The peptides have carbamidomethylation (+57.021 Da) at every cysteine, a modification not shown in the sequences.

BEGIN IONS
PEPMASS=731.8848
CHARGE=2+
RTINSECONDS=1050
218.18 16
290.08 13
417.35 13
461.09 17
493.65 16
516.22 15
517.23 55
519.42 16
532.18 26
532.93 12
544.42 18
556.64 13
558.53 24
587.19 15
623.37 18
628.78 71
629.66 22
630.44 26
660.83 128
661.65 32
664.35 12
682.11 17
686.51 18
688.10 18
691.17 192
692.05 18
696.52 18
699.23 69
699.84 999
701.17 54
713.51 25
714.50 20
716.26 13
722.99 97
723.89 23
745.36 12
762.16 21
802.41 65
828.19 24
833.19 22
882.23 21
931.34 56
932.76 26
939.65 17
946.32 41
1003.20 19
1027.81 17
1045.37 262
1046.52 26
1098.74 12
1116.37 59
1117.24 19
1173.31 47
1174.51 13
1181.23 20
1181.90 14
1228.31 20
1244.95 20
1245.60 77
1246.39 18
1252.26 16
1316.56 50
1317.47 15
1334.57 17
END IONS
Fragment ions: [(517.23, "y5"), (532.18, "b5"), (630.44, "y6"), (660.83, "y12++"), (701.17, "y7"), (722.99, "p-H2O++"), (762.16, "b7"), (802.41, "y8"), (833.19, "b8"), (931.34, "y9"), (946.32, "b9"), (1045.37, "y10"), (1046.52, "y10 M+1"), (1116.37, "b11"), (1117.24, "b11 M+1"), (1245.60, "b12"), (1316.56, "b13"), (1317.47, "b13 M+1")]
Best match: AAM(+15.99)KNETALGLEAK, very high
Share of listed intensity explained: 34%
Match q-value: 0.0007
Order taken from the database: M3-K4, G10-L11

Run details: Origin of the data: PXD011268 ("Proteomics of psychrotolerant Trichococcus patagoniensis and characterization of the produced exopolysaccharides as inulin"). Derived from Trichococcus patagoniensis. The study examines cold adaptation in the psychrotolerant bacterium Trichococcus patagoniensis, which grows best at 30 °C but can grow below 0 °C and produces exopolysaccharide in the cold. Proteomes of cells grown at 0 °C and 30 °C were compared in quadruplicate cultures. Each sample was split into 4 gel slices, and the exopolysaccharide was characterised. Experimental condition: strain: DSM 18806T; material: cells; treatment: growth at 30 °C; extract: French press lysate, in-gel tryptic digest; fraction: gel slice d. Protease: trypsin. Fragmentation: CID; instrument: LTQ Orbitrap. Fragment masses are of low resolution, good to about 0.5 m/z.